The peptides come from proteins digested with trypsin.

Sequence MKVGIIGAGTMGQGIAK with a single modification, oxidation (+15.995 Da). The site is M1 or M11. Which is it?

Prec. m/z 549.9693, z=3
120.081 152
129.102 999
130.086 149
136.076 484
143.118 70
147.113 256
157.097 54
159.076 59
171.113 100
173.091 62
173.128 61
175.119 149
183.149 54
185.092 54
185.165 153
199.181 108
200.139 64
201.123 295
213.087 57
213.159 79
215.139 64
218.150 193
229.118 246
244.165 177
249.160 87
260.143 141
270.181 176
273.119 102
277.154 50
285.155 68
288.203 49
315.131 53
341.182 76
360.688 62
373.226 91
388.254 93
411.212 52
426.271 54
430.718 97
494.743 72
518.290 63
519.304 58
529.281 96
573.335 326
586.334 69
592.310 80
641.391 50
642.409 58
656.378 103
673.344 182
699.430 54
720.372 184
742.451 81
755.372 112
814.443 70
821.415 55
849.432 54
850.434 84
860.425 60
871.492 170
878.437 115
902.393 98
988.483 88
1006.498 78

The position is M11, as in MKVGIIGAGTM[+15.9949]GQGIAK. Ion(s) b2 at 260.143, y7 at 720.372 and y9 at 878.437: match for M11, no match for M1.

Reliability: 0.99
What each peak is:
y1-H2O 129.10
y6 573.34
y2-NH3 201.12
y1 147.11
y2 218.15
y7 720.37
internal VGI 270.18
y1-NH3 130.09
b2 260.14
y9 878.44
y9-H2O++ 430.72
b11-H2O++ 529.28
y4 388.25
y11-H2O 988.48
y11 1006.50
y11-H2O++ 494.74
y9-CH4SO 814.44
y2-H2O 200.14
y7++ 360.69
y9-H2O 860.43
b6 642.41
y8 821.42
b7 699.43
y8++ 411.21